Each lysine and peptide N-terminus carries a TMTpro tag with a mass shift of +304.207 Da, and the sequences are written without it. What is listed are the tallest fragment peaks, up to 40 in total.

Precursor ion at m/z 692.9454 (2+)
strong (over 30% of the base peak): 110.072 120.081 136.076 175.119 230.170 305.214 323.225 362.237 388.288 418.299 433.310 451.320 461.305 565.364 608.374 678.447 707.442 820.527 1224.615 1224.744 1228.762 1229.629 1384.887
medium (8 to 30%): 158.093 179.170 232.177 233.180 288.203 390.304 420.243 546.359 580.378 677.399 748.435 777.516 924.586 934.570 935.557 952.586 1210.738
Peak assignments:
m/z 608.37: b3
m/z 451.32: y1
m/z 707.44: b4
m/z 678.45: y3
m/z 305.21: tag ion
m/z 1384.89: p
m/z 461.31: b2
m/z 362.24: b1
m/z 565.36: y2
m/z 820.53: b5
m/z 120.08: imm. F
m/z 433.31: a2
m/z 924.59: y5
m/z 777.52: y4
m/z 934.57: b6
m/z 580.38: a3
Sequence: GVFVLNK
Match probability: 99%
Molecular formula: C53[13C]14H111N11[15N]4O15
Matched intensity: 53%
Cleavages seen: 6 of 6
Residues the ladder does not order: none

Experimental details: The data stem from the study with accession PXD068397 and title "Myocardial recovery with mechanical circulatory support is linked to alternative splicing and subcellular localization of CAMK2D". Sample source (organism): Homo sapiens. Proteolysis: trypsin. Spectra from Q Exactive HF-X. Fragment peaks have been charge-reduced to 1+ wherever their charge could be determined.